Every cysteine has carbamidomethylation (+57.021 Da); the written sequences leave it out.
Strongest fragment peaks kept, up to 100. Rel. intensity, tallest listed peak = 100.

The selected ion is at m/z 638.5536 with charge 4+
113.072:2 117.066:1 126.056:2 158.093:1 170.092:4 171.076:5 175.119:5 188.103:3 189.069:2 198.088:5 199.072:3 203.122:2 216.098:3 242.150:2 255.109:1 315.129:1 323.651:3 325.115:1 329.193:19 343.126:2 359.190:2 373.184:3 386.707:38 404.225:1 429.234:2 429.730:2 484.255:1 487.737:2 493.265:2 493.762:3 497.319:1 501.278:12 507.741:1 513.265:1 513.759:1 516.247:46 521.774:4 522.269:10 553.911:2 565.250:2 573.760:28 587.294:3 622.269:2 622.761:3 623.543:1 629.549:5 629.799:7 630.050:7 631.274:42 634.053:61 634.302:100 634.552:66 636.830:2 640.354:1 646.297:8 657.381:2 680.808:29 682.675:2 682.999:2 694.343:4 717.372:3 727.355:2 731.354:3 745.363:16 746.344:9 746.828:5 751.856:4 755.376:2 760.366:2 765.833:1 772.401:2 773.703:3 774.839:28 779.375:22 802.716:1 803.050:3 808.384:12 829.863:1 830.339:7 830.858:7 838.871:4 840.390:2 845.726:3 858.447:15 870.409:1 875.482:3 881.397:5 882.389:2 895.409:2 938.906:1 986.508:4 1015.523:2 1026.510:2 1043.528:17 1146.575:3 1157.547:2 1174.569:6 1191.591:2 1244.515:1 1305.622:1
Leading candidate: QSGSFRVLQGMVDDGSDDRPAGTR, 0.99
Modified residues: none; Formula: C103H167N35O39S; Monoisotopic mass: 2550.1881 Da; Precursor mass error: -1.1 ppm; Explained intensity: 86%; Residues whose order the peaks leave open: F5-V7, G10-M11, S16-D17, A21-T23
Peak annotations:
158.093	y1-NH3
175.119	y1
188.103	a2
189.069	internal-GM
198.088	b2-H2O
199.072	b2-NH3
216.098	b2
242.150	internal-LQ
255.109	b3-H2O
323.651	b6-NH3++
329.193	y6++
343.126	b4-NH3
373.184	b7-NH3++
386.707	y7++
404.225	y4
429.234	b8-H2O++
429.730	b8-NH3++
484.255	y5-NH3
487.737	y9++
493.265	b9-H2O++
497.319	internal-RVLQ
501.278	y5
516.247	y10++
521.774	b10-H2O++
522.269	b10-NH3++
565.250	y11-NH3++
573.760	y11++
587.294	b11-H2O++
622.269	y12-H2O++
622.761	y12-NH3++
631.274	y12++
634.053	precursor-H2O++++
634.302	precursor-NH3++++
634.552	precursor-NH3++++ isotope
636.830	b12-H2O++
640.354	y6-NH3
646.297	b6-NH3
657.381	y6
680.808	y13++
694.343	b13-H2O++
731.354	y20+++
745.363	b7-NH3
751.856	b14-H2O++
755.376	y7-NH3
760.366	y21+++
765.833	y15-H2O++
772.401	y7
774.839	y15++
779.375	y22+++
808.384	y23+++
829.863	y16-H2O++
838.871	y16++
858.447	b8-NH3
870.409	y8-NH3
881.397	b17-H2O++
895.409	y17++
938.906	b18-H2O++
986.508	b9-NH3
1043.528	b10-NH3
1174.569	b11-NH3
1191.591	b11
1244.515	y12-NH3

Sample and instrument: The sample was taken from Homo sapiens. Proteins were cut into peptides with trypsin. Tandem mass spectra were obtained by HCD.